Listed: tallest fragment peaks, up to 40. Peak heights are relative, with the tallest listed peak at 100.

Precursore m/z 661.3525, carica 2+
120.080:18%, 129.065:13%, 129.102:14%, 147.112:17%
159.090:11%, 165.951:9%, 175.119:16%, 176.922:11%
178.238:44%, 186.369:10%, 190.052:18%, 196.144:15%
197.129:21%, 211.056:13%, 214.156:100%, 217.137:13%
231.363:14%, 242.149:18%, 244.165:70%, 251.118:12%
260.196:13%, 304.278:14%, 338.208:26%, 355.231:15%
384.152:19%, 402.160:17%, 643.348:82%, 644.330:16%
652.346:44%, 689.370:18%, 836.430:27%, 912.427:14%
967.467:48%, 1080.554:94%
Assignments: immonium F at 120.08, y1-H2O at 129.10, y1 at 147.11, immonium W at 159.09, a2 at 214.16, b2 at 242.15, y2 at 244.17, b3-NH3 at 338.21, b3 at 355.23, p-H2O++ at 652.35, y7 at 836.43, y8 at 967.47, y9 at 1080.55
Candidate: QILMFSATWPK 99%
PTMs: none
Chemical formula: C63H96N14O15S
Calculated monoisotopic mass: 1320.6900 Da
Cleavages seen: 5 of 10
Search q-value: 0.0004
Precursor neutral mass: 1320.690 Da
Order not shown by the fragments: Q1-I2, F5-W9

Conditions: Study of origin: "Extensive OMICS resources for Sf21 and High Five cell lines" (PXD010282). Species listed for the study: Spodoptera frugiperda and Trichoplusia ni. Recorded for this sample: strain: High Five; material: cells; extract: tryptic peptides, high pH reversed-phase prefractionated; method: MaxQuant Andromeda peak list, HCD FTMS. The peptides result from digestion with trypsin. Charge deconvolution was applied to those fragments whose charge was readable.